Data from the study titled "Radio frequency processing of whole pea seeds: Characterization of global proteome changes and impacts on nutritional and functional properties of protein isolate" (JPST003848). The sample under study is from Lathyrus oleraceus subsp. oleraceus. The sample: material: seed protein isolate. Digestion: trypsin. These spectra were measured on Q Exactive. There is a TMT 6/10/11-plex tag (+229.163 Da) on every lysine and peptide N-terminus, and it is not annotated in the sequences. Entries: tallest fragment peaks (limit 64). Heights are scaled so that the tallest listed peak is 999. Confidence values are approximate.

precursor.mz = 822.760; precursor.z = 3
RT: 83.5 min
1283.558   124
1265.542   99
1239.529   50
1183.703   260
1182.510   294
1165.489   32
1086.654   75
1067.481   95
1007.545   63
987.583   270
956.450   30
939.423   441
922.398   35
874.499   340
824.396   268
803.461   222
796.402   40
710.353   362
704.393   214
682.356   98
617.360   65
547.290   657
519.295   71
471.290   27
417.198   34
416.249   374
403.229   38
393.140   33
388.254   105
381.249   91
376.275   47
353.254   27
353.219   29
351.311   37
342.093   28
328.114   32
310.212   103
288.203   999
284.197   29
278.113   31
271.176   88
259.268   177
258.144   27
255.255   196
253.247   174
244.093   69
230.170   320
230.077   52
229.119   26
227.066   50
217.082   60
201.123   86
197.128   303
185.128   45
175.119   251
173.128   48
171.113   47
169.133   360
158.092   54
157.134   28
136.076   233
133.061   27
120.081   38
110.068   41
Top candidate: WMYNDQDTPVIAVSLTDIR
ID confidence: 99%
Matched intensity: 88%; Measured neutral mass: 2465.258 Da; Order taken from the database: L15-T16
Ions assigned: y2 288.203; b2 547.290; b5 939.423; b1 416.249; b3 710.353; PV-CO internal 169.133; y8 874.499; intact tag 230.170; PV internal 197.128; b7 1182.510; y9 987.583; b4 824.396; y11 1183.703; y1 175.119; immonium Y 136.076; y7 803.461; y6 704.393; b8 1283.558; a1 388.254; PVI internal 310.212; b8-H2O 1265.542; a3 682.356; b6 1067.481; PVIA internal 381.249; y2-NH3 271.176; SL internal 201.123; y10 1086.654; a2 519.295; DQ internal 244.093; y5 617.360; DT internal 217.082; y1-NH3 158.092; ND internal 230.077; SL-CO internal 173.128; AV internal 171.113; IA internal 185.128; a4 796.402; y3 403.229; b5-NH3 922.398; SLTD internal 417.198; YND internal 393.140; b7-NH3 1165.489; YN internal 278.113; VIA internal 284.197; IA-CO internal 157.134; AVS internal 258.144; DI internal 229.119